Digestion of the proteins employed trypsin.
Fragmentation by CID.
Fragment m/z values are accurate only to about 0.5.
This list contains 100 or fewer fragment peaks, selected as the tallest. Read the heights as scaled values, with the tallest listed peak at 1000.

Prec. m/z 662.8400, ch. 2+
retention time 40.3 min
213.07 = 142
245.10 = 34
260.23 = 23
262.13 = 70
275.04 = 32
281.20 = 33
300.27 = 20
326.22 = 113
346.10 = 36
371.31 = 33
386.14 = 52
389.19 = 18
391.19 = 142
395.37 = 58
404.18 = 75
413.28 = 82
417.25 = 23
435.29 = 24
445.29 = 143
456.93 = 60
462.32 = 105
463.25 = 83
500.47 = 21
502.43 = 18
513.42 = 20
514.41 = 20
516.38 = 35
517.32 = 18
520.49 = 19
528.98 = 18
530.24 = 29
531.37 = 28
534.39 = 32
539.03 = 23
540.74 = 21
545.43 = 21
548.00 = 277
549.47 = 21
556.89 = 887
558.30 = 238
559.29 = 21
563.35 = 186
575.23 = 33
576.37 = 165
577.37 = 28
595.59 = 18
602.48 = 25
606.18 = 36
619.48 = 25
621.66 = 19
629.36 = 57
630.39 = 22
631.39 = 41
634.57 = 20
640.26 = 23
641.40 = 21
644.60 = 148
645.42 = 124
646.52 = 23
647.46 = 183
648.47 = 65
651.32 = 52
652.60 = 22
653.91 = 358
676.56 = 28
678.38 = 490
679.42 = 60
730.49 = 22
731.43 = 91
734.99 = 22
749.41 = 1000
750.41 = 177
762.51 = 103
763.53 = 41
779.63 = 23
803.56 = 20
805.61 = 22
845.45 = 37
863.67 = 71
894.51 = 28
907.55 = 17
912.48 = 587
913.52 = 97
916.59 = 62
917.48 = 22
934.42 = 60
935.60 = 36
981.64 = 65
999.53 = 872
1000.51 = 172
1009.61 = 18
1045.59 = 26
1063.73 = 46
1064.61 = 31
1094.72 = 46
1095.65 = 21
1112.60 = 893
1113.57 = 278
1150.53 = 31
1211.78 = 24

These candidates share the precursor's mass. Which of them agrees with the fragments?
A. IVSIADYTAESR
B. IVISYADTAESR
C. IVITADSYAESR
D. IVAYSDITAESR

The answer is IVISYADTAESR, option B.

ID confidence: very strong, 99%
Fragment matches: {"213.07": "b(2)", "262.13": "y(2)", "326.22": "b(3)", "391.19": "y(3)", "395.37": "b(4)-18", "413.28": "b(4)", "445.29": "y(4)-17", "462.32": "y(4)", "545.43": "y(5)-18", "548.00": "y(10)-18^2+", "556.89": "y(10)^2+", "558.30": "b(5)-18", "559.29": "b(5)-18 isotope", "563.35": "y(5)", "576.37": "b(5)", "577.37": "b(5) isotope", "619.48": "a(6)", "629.36": "b(6)-18", "630.39": "b(6)-18 isotope", "647.46": "b(6)", "648.47": "b(6) isotope", "653.91": "parent-18^2+", "678.38": "y(6)", "679.42": "y(6) isotope", "731.43": "y(7)-18", "749.41": "y(7)", "750.41": "y(7) isotope", "762.51": "b(7)", "763.53": "b(7) isotope", "845.45": "b(8)-18", "894.51": "y(8)-18", "912.48": "y(8)", "913.52": "y(8) isotope", "916.59": "b(9)-18", "917.48": "b(9)-18 isotope", "999.53": "y(9)", "1000.51": "y(9) isotope", "1045.59": "b(10)-18", "1063.73": "b(10)", "1064.61": "b(10) isotope", "1112.60": "y(10)", "1113.57": "y(10) isotope"}